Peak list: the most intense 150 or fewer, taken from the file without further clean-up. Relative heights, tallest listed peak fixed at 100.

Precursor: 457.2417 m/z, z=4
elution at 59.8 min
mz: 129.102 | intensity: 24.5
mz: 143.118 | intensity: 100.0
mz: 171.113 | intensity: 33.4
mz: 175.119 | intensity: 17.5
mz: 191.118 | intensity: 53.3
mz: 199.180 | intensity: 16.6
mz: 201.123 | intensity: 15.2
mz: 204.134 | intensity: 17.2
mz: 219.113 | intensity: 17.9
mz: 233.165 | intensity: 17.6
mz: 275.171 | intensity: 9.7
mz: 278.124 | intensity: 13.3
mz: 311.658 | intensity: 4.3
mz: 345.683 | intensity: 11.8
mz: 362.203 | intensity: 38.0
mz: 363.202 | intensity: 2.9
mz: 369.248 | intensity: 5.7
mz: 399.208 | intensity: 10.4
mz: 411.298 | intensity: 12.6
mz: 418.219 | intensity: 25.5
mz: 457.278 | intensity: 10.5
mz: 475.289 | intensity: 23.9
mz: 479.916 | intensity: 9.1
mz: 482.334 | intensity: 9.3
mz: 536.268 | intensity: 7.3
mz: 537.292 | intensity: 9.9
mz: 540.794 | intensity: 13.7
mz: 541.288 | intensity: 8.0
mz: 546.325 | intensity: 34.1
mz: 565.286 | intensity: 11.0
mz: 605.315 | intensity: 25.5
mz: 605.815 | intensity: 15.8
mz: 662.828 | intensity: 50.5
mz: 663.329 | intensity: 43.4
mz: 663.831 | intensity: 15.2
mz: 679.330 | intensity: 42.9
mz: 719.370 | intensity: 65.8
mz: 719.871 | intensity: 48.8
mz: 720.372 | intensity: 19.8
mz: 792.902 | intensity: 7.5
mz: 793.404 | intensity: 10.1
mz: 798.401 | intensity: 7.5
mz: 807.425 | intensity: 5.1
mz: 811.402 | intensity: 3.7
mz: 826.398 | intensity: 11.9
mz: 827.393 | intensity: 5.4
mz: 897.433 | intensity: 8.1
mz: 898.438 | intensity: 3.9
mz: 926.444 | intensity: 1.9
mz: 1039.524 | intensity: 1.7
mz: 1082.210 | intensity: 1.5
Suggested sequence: GLAFLDELRQFHHSR
How sure: 99%
Formula: C82H124N26O22
Error: -0.4 ppm
Matched intensity: 58%
Stretches of unproven order: G1-L2, L8-R9, Q10-F11, H13-S14
Fragment ions: a2 143.118, b2 171.113, y1 175.119, int AF-CO 191.118, int AF 219.113, y3 399.208, y11³⁺ 479.916, y4 536.268, y8²⁺ 540.794, y9²⁺ 605.315, y9²⁺ M+1 605.815, y10²⁺ 662.828, y10²⁺ M+1 663.329, y10²⁺ M+2 663.831, y11²⁺ 719.370, y11²⁺ M+1 719.871, y11²⁺ M+2 720.372, y12²⁺ 792.902, y12²⁺ M+1 793.404, y6 811.402
Apparently also in the isolation window: RGFGFGGFAISAGK, 3+, precursor 457.91. Ions: y2 204.134, y3 275.171, y4 362.203, b4 418.219, y5 475.289, y6 546.325, b5 565.286, b7 679.330, b8 826.398, b9 897.433

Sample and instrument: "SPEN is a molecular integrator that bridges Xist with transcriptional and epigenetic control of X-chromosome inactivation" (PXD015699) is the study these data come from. Species: Mus musculus. Recorded for this sample: material: nuclear extract; extract: GFP-trap immunoprecipitate. The sample was digested using trypsin. MS/MS on Q Exactive HF-X, fragmentation by HCD.